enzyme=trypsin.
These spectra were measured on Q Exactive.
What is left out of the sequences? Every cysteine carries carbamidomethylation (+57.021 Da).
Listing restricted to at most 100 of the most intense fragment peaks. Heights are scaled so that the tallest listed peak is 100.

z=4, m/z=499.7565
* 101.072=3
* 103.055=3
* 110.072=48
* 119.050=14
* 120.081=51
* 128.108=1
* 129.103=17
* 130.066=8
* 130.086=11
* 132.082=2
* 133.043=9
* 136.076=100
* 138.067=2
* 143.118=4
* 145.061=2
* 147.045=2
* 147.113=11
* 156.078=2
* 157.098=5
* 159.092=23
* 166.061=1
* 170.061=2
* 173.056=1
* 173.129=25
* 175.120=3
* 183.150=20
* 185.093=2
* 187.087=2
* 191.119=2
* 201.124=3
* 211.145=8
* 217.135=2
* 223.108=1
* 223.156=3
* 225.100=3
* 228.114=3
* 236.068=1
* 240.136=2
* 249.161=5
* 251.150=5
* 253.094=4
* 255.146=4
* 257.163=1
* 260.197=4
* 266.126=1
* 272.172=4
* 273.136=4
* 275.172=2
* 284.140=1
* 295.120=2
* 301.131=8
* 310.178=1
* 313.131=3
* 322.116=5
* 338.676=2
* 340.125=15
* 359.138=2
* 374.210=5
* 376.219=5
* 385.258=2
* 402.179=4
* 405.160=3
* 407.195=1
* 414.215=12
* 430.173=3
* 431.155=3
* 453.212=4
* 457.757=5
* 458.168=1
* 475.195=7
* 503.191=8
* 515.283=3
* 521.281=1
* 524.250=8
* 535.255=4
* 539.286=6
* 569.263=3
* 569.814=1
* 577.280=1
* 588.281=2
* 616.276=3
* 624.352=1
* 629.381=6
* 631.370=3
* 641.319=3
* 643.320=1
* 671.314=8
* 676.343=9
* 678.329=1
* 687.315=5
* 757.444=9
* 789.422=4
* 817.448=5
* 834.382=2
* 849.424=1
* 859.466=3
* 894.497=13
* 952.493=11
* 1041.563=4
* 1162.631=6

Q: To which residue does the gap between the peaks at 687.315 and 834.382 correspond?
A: The distance between the peaks is 147.067, which fits the residue mass of phenylalanine (F), 147.068.

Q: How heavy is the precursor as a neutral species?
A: A neutral mass of 1994.997 Da follows from (m/z − 1.00728) × 4.

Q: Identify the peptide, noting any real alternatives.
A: YSDHIAFPIYLHYTQK, 99%

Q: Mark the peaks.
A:
mz,ion
101.07,imm. Q
110.07,imm. H
120.08,imm. F
129.10,y1-18
130.09,y1-17
136.08,imm. Y
147.11,y1
183.15,int. PI-28
211.15,int. PI
223.11,a2
223.16,int. HI-28
225.10,int. DH-28
251.15,int. HI
253.09,int. DH
257.16,y2-18
273.14,int. HY-28
275.17,y2
301.13,int. HY
322.12,int. SDH-18
338.68,y5^2+
340.13,int. SDH
374.21,int. PIY
376.22,y3
402.18,int. HYT
414.22,int. YLH
453.21,int. SDHI
475.20,a4
503.19,b4
521.28,int. FPIY
539.29,y4
577.28,int. YLHY
588.28,a5
616.28,b5
624.35,int. PIYLH
676.34,y5
687.32,b6
789.42,y6
834.38,b7
952.49,y7
1162.63,y9
Looks chimeric with: SICPFHQMLLPR [z=3] - y1 175.12, b2 201.12, y2 272.17, y3 385.26, y5 629.38, y6 757.44, y7 894.50